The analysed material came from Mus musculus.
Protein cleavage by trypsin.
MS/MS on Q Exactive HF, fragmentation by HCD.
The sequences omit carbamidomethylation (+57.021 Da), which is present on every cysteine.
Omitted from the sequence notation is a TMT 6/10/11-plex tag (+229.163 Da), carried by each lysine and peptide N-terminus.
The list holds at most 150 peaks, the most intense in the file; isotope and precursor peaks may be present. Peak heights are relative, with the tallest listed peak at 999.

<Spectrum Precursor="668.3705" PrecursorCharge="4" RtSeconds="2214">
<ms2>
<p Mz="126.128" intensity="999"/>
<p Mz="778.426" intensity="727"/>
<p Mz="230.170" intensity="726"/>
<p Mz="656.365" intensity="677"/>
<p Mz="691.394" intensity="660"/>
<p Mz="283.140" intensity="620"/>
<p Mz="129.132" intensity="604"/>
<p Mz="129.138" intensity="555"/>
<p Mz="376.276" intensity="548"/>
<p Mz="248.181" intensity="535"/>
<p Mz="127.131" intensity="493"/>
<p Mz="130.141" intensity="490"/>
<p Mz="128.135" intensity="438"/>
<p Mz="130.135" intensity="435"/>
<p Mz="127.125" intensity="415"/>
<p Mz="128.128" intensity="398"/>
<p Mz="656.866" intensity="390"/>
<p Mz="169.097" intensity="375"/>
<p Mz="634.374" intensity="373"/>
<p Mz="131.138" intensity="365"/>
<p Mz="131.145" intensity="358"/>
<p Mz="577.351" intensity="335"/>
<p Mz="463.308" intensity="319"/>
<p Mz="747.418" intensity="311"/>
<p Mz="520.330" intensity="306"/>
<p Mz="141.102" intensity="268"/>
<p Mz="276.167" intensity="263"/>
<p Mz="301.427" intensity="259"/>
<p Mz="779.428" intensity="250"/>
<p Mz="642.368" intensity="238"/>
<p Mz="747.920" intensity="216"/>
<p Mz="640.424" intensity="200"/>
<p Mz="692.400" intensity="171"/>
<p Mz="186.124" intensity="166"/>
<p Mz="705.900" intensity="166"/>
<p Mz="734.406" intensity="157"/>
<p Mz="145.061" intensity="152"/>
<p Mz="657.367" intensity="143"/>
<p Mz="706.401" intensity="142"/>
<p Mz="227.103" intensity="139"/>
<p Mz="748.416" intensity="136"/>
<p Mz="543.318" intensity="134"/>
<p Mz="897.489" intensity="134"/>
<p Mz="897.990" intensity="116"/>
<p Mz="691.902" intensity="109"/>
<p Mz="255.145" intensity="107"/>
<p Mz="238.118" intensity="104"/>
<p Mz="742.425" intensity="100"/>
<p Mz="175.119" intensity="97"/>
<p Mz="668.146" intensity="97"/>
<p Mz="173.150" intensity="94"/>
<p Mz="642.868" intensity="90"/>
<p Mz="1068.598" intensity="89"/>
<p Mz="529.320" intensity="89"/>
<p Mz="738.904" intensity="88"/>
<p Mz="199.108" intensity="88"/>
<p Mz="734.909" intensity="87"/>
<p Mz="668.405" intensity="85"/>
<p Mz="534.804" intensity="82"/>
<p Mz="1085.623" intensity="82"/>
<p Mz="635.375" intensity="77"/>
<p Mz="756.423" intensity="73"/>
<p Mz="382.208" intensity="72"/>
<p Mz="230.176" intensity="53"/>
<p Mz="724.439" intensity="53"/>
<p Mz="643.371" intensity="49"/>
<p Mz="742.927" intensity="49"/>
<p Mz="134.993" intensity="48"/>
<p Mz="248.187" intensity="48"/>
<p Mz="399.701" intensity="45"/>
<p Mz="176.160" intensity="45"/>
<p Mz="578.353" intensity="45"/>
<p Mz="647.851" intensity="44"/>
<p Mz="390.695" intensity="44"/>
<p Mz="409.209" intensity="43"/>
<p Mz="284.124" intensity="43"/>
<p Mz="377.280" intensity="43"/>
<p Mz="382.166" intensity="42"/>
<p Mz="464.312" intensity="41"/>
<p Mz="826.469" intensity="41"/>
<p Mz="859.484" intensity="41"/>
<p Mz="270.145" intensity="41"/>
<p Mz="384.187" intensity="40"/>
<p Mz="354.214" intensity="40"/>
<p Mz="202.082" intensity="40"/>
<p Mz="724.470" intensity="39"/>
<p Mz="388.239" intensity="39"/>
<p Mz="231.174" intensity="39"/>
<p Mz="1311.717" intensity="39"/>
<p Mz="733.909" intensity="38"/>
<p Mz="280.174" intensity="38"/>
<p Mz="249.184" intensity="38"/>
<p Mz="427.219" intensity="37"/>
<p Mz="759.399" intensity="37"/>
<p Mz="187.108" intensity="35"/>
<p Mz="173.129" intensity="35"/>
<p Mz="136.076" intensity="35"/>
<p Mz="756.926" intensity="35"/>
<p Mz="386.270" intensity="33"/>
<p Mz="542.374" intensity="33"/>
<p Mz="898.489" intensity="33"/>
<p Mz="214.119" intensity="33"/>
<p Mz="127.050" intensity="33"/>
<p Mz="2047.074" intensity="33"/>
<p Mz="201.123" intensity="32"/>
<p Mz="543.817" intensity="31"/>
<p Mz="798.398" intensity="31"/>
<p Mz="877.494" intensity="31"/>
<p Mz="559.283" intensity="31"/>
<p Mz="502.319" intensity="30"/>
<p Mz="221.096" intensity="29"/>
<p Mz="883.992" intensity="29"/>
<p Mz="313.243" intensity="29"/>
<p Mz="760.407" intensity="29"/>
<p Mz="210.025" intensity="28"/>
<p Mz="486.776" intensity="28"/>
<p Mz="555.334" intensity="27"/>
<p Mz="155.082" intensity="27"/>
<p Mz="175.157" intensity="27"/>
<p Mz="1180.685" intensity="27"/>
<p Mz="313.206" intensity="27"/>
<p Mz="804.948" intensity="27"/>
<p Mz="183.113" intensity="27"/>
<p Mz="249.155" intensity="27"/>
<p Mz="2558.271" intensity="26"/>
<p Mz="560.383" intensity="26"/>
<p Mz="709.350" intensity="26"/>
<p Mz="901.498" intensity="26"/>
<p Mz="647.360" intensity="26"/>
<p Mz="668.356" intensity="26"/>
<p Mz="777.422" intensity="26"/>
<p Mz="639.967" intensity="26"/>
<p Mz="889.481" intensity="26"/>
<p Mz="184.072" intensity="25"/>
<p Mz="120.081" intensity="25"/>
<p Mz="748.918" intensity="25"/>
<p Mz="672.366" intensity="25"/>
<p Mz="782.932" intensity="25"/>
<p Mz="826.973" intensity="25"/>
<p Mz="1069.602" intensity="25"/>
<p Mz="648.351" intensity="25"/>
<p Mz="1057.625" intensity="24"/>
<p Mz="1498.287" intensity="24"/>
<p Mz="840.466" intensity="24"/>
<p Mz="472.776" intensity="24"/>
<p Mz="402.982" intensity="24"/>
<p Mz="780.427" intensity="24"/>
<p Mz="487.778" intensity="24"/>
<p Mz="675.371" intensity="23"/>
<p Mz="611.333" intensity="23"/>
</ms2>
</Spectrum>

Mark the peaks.
376.276,y1
463.308,y2
520.330,y3
577.351,y4
634.374,y5
691.394,y6
778.426,y7
877.494,y8
386.270,b1
542.374,b2
901.498,b5
486.776,b6²⁺
1085.623,b7
543.318,b7²⁺
1311.717,b9
656.365,b9²⁺
705.900,b10²⁺
756.423,b11²⁺
804.948,b12²⁺
840.466,b13²⁺
897.489,b14²⁺
502.319,y3-H2O
280.174,y4-H2O²⁺
859.484,y8-H2O
313.206,b3-H2O²⁺
1068.598,b7-NH3
534.804,b7-NH3²⁺
647.360,b9-H2O²⁺
647.851,b9-NH3²⁺
747.418,b11-H2O²⁺
1057.625,a7
127.050,internal SG-H2O
141.102,internal PA-CO
145.061,internal SG
169.097,internal PA
173.129,internal VT-CO
183.113,internal VT-H2O
184.072,internal SGG-H2O
186.124,internal NV-CO
187.108,internal VS
199.108,internal TP
201.123,internal VT
202.082,internal SGG
214.119,internal NV
227.103,internal PE
270.145,internal TPA
283.140,internal PAN
382.208,internal PANV
384.187,internal TPAN
427.219,internal PEVT
230.170,intact tag
126.128,tag reporter
127.125,tag reporter
127.131,tag reporter
128.128,tag reporter
128.135,tag reporter
129.132,tag reporter
129.138,tag reporter
130.135,tag reporter
130.141,tag reporter
131.138,tag reporter
131.145,tag reporter
231.174,intact tag M+1
377.280,y1 M+1
464.312,y2 M+1
543.817,b7²⁺ M+1
578.353,y4 M+1
635.375,y5 M+1
648.351,b9-NH3²⁺ M+1
656.866,b9²⁺ M+1
657.367,b9²⁺ M+2
692.400,y6 M+1
706.401,b10²⁺ M+1
747.920,b11-H2O²⁺ M+1
748.416,b11-H2O²⁺ M+2
748.918,b11-H2O²⁺ M+3
756.926,b11²⁺ M+1
779.428,y7 M+1
780.427,y7 M+2
897.990,b14²⁺ M+1
898.489,b14²⁺ M+2
1069.602,b7-NH3 M+1

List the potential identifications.
RRTEEALPEVTPANVSGGGGSK [99%]

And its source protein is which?
Contactin-4 (Cntn4, Q69Z26), residues 692 to 713.

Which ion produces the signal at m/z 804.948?
That's b12²⁺ at m/z 804.948, in other words the first 12 residues (RRTEEALPEVTP), charge 2+.

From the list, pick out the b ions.
b1, b2, b5, b6, b7, b9, b10, b11, b12, b13 and b14.

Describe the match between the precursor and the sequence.
That is an error of +1.0 ppm, since the calculated m/z is 668.3698.